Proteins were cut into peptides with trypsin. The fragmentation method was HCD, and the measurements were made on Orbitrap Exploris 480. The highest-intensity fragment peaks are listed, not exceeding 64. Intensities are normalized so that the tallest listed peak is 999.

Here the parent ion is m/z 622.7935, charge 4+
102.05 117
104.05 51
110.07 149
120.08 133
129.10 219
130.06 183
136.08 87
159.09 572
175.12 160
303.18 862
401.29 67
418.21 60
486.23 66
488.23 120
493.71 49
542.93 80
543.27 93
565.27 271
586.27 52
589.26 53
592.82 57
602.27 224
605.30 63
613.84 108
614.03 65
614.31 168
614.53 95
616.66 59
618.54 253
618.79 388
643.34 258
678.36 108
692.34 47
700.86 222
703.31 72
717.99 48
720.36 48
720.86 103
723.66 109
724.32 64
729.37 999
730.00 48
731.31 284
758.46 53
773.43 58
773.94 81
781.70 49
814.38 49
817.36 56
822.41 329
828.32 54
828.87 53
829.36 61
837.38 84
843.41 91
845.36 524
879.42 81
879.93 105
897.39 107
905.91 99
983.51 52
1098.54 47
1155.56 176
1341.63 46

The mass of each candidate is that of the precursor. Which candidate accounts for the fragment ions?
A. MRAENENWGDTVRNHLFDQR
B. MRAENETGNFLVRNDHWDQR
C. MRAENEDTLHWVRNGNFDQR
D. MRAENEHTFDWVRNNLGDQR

Choice A (MRAENENWGDTVRNHLFDQR).

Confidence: 99%
Peak annotations: 102.05 [immonium E] | 104.05 [immonium M] | 110.07 [immonium H] | 120.08 [immonium F] | 159.09 [immonium W] | 175.12 [y1] | 303.18 [y2] | 418.21 [y3] | 488.23 [b4] | 565.27 [y4] | 592.82 [y9²⁺] | 602.27 [b5] | 618.54 [parent-NH3⁴⁺] | 618.79 [parent-NH3⁴⁺ 13C] | 643.34 [y10²⁺] | 678.36 [y5] | 692.34 [y11-NH3²⁺] | 700.86 [y11²⁺] | 720.36 [y12-H2O²⁺] | 720.86 [y12-NH3²⁺] | 729.37 [y12²⁺] | 731.31 [b6] | 822.41 [y13²⁺] | 828.32 [b7-NH3] | 828.87 [b14-NH3²⁺] | 837.38 [b14²⁺] | 845.36 [b7] | 879.42 [y14²⁺] | 879.93 [y14²⁺ 13C] | 897.39 [b15-NH3²⁺] | 905.91 [b15²⁺]